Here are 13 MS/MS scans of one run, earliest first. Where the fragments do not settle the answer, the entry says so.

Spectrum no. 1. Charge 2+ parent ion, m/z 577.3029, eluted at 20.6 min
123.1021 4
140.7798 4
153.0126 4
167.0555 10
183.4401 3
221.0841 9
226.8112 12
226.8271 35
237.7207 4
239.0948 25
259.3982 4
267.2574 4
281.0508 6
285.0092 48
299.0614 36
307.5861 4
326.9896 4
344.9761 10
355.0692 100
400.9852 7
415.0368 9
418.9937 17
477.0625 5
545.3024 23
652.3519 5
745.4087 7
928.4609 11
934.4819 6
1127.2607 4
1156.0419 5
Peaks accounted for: no ion series assigned
Candidate sequences: no peptide assigned

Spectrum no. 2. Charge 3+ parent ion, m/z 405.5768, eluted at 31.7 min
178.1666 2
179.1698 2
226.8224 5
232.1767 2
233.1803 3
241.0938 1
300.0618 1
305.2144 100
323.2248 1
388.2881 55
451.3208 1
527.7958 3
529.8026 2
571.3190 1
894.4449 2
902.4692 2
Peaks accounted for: no ion series assigned
Candidate sequences: unknown

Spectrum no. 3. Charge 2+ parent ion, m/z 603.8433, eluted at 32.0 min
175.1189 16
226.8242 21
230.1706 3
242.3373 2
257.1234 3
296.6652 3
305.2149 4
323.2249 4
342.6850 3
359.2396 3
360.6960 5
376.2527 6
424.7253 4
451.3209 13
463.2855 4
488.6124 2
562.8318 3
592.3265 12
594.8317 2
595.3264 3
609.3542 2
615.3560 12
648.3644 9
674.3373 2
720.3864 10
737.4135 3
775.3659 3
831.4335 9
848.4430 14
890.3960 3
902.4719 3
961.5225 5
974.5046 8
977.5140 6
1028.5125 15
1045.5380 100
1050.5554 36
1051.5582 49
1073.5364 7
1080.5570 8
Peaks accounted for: no ion series assigned
Candidate sequences: not identified

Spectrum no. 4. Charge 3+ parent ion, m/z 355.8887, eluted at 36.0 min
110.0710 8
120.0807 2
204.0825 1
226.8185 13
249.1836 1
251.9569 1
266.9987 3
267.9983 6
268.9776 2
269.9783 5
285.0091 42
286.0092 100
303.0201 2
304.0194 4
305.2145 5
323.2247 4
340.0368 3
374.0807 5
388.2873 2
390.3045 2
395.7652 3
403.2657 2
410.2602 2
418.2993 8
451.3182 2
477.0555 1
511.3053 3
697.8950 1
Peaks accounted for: no ion series assigned
Candidate sequences: not identified

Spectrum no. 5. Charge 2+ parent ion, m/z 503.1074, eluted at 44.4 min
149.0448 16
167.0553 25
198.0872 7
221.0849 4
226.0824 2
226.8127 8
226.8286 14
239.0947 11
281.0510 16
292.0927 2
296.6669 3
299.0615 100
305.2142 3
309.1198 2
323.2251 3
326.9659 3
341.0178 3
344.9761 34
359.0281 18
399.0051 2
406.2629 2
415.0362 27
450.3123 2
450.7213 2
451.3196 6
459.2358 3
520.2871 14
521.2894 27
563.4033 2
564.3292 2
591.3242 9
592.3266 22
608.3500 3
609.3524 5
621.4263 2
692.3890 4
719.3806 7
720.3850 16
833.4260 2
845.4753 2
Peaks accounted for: no ion series assigned
Candidate sequences: unknown

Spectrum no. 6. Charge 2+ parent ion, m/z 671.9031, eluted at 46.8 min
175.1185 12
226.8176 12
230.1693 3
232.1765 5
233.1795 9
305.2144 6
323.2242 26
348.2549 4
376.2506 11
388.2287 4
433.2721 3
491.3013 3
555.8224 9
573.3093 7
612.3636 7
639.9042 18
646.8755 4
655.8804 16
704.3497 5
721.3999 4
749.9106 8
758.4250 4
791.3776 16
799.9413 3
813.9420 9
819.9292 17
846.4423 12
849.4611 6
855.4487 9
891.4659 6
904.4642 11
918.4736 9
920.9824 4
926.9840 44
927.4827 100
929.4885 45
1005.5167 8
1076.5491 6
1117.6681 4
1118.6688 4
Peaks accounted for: no ion series assigned
Candidate sequences: unknown

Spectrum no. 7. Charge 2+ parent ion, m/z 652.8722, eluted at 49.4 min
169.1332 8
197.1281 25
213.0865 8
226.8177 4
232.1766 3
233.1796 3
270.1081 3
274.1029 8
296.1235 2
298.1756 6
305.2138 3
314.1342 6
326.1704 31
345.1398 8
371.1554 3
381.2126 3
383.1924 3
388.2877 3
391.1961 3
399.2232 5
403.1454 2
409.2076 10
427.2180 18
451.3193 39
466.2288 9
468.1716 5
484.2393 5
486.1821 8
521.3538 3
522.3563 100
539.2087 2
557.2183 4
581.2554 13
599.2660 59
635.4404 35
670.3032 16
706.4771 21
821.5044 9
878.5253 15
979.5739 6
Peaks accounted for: no ion series assigned
Candidate sequences: unassigned

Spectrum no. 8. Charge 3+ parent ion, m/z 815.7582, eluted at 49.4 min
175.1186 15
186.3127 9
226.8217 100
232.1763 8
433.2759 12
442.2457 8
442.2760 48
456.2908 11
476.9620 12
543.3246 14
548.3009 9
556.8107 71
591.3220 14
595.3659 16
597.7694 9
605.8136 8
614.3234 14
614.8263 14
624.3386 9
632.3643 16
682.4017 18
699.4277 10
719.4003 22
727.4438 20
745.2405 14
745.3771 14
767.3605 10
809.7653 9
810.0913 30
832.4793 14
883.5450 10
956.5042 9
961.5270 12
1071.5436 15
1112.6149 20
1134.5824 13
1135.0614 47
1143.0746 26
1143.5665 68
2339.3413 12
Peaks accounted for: no ion series assigned
Candidate sequences: no reliable match

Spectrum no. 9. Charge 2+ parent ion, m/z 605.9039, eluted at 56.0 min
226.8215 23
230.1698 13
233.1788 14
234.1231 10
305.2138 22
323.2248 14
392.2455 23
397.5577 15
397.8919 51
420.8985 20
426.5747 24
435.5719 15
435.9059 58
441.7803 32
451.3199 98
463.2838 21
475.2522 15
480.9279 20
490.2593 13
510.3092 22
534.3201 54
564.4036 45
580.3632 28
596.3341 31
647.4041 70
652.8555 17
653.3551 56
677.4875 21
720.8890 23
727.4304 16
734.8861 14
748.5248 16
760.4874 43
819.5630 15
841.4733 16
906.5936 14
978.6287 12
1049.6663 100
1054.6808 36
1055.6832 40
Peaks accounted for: no ion series assigned
Candidate sequences: no confident match

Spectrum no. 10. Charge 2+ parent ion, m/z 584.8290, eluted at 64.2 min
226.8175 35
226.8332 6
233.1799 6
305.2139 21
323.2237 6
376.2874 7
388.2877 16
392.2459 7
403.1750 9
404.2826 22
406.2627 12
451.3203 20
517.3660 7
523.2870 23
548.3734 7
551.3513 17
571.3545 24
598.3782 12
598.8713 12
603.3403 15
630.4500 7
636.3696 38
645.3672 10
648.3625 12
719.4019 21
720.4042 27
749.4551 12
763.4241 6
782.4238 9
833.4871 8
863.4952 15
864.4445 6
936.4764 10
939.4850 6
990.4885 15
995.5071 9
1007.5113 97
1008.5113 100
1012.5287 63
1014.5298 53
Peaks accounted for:
* 636.3696 = b3
* 523.2870 = b2
* 305.2139 = cleaved tag
* 863.4952 = b5
* 749.4551 = b4
* 403.1750 = y3-NH3
* 392.2459 = b1
Candidate sequences:
1. [TMTpro]-SMILNMR (65%)

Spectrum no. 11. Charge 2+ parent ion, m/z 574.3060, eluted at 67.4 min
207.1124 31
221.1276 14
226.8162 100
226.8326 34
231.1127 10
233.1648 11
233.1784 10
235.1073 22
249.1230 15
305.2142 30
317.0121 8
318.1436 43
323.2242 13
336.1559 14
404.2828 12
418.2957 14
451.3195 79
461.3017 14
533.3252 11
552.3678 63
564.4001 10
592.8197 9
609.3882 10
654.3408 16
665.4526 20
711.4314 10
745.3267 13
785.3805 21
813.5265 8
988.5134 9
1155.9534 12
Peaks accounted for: no ion series assigned
Candidate sequences: none found

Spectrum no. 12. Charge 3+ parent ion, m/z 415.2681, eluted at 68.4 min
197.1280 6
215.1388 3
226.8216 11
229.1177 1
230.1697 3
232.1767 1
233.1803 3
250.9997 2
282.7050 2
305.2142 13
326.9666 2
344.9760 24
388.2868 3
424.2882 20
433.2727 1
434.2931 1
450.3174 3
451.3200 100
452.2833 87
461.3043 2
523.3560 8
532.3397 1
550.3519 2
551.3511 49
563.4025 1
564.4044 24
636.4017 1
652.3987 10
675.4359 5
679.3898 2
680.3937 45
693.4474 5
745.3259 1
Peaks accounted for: no ion series assigned
Candidate sequences: unassigned

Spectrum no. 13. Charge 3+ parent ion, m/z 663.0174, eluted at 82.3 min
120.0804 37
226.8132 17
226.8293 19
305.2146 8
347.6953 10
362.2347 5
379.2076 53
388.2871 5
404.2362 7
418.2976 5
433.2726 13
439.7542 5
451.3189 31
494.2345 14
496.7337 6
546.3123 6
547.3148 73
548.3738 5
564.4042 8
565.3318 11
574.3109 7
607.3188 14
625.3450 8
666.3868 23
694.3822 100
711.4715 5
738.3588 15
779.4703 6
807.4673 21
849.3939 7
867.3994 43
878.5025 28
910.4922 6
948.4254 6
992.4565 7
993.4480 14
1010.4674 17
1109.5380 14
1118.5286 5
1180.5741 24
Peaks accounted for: no ion series assigned
Candidate sequences: unknown

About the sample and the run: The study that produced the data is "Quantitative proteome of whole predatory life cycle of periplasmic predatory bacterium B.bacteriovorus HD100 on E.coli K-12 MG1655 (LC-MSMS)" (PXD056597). Species sampled: Bdellovibrio bacteriovorus HD100. Sample details: strain: HD100 and K-12 MG1655; material: cell pellet; genotype: wild type; medium: Ca/HEPES buffer. Protease: trypsin. Which instrument? Orbitrap Fusion Lumos.